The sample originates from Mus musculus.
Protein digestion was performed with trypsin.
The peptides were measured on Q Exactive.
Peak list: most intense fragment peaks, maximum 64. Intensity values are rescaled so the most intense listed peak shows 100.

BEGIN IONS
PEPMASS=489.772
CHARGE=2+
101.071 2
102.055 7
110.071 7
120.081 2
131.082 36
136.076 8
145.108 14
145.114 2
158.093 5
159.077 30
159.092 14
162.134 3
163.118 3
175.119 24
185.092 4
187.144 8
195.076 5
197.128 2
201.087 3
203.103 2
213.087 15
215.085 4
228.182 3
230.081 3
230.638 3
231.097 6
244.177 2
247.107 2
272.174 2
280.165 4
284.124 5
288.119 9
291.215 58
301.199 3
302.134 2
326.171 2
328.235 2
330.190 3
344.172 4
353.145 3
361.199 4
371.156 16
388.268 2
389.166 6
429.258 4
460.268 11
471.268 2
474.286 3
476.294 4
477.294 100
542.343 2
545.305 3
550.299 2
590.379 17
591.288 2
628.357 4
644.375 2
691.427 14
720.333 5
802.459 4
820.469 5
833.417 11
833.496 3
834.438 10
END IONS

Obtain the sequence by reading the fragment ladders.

Precursor: m/z 489.772; charge: 2+; neutral mass: 977.529 Da.

Beginning at water plus a proton (19.018), read the y ions from the C-terminus:
y1 291.215: +272.197 = K(+144.10)
y2 477.294: +186.079 = W
y3 590.379: +113.085 = L/I
y4 691.427: +101.048 = T
y5 820.469: +129.042 = E
The last y ion falls 158.07 short of MH+, which corresponds to a gap that could be A + S, or G + T

b-ion ladder, read starting at the N-terminus, from a single proton (1.007):
b2 159.077: +158.070 = a gap that could be A + S, or G + T
b3 288.119: +129.042 = E
b4 389.166: +101.047 = T
(MH+ - H2O) less the final b ion: 571.36 = an unresolved gap

From these steps alone: (158.070 Da)ETLWK[+144.1021]. L stands for leucine or isoleucine, which have the same mass.

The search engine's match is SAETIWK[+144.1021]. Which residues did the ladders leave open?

Gap 158.070 -> SA (158.069)
Total: 977.530 Da calculated, 977.529 Da from the precursor.

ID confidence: high
Peak assignments:
102.055: Imm-E
131.082: a2+
145.108: whole tag
159.077: b2+
159.092: Imm-W
201.087: internal AE
203.103: internal ET-CO
213.087: internal ET-H2O
231.097: internal ET
284.124: internal AET-H2O
288.119: b3+
291.215: y1+
302.134: internal AET
371.156: b4-H2O+
389.166: b4+
460.268: y2-NH3+
477.294: y2+
590.379: y3+
691.427: y4+
802.459: y5-H2O+
820.469: y5+